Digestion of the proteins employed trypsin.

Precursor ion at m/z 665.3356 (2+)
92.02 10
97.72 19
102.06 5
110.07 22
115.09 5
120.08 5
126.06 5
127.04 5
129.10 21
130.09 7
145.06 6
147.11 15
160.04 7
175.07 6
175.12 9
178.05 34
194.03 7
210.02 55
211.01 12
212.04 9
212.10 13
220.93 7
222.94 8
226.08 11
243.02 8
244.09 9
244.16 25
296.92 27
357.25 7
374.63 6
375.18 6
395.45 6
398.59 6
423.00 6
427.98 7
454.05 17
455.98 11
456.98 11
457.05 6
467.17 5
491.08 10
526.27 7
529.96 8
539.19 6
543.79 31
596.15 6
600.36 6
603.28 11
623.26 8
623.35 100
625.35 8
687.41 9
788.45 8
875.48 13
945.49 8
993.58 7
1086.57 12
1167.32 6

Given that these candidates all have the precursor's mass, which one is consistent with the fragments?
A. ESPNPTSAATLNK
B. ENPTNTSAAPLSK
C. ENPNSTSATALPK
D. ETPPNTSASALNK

C

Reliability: 99%
Peaks accounted for: a1 = 102.06, y1-H2O = 129.10, y1-NH3 = 130.09, y1 = 147.11, b2-H2O = 226.08, b2 = 244.09, y2 = 244.16, y3 = 357.25, y11^2+ = 543.79, y6 = 600.36, y7 = 687.41, y8 = 788.45, y9 = 875.48, y11 = 1086.57